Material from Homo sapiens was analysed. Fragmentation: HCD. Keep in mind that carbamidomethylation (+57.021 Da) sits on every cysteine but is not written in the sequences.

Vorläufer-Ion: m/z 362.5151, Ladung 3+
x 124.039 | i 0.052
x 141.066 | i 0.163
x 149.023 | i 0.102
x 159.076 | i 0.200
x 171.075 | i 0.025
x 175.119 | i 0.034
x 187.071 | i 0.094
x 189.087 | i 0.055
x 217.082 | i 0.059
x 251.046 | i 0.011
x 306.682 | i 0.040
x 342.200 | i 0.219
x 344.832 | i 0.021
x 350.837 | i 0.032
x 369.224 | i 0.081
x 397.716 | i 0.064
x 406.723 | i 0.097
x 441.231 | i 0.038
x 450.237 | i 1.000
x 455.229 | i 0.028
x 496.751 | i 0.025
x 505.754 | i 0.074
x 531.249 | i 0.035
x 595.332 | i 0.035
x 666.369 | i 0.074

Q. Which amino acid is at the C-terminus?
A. Arginine, R.

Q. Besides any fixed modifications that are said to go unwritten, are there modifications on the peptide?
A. None.

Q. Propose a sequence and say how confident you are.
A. GESEASRPPR (99%)

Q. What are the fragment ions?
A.
- 159.08: a2
- 175.12: y1
- 187.07: b2
- 189.09: int ES-CO
- 217.08: int ES
- 306.68: y5 2+
- 342.20: y6 2+
- 369.22: y3
- 397.72: y7-H2O 2+
- 406.72: y7 2+
- 441.23: y8-H2O 2+
- 450.24: y8 2+
- 505.75: y9-H2O 2+
- 595.33: y5-NH3
- 666.37: y6-NH3

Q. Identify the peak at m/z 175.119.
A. The peak at m/z 175.119 belongs to y1, i.e. the last residue (R), charge 1+.

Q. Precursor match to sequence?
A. The calculated m/z is 362.5160, so the error is -2.4 ppm.

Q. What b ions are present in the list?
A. b2.